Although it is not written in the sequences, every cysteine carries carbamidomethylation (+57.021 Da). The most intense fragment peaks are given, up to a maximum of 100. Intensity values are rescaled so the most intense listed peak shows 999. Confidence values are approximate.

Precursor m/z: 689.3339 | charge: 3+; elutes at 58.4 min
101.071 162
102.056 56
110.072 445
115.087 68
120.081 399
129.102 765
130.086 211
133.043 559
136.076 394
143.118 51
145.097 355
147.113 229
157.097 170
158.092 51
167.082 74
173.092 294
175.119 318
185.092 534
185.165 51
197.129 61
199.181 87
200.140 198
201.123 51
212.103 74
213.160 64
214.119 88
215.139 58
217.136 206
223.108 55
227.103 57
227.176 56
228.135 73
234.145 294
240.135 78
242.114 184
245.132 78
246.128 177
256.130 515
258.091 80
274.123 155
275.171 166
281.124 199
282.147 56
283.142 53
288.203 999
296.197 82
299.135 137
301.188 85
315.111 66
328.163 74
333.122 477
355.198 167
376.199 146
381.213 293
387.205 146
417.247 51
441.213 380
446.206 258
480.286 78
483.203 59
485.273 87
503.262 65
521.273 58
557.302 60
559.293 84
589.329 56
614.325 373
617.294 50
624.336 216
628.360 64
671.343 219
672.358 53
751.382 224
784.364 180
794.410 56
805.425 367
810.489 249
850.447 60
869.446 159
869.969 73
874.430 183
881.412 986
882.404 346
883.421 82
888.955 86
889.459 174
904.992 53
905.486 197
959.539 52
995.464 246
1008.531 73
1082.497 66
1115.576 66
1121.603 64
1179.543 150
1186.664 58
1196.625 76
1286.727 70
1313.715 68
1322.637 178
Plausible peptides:
* TACLIVNNPSNPCGSVFSK as its M+1 isotope - 0.90
Mods: only the fixed ones
Molecular formula: C87H141N25O29S2
Theoretical neutral mass: 2063.9768 Da
Share of listed intensity explained: 40%
Backbone bonds with an ion: 14 of 18
Protein match: Tyrosine aminotransferase (TAT, P17735)
Protein's organism: Homo sapiens
Measured neutral mass: 2064.980 Da (M+1 peak)
Fragment matches: 881.41 y8 | 129.10 y1-H2O | 133.04 imm C(cam) | 333.12 b3 | 120.08 imm F | 441.21 y8 2+ | 145.10 a2 | 234.15 y2 | 173.09 b2 | 381.21 y3 | 446.21 b4 | 995.46 y9 | 147.11 y1 | 624.34 y6 | 130.09 y1-NH3 | 281.12 int NPS-H2O | 784.36 y7 | 1179.54 y11 | 387.21 int CLI | 299.14 int NPS | 559.29 b5 | 480.29 y4 | 328.16 int VNN | 315.11 b3-H2O | 1082.50 y10

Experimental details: The material is from Homo sapiens. Experimental condition: material: liver tissue; method: LC-MS/MS, Q Exactive HF. The proteins were cleaved with trypsin. Precursors were fragmented using HCD.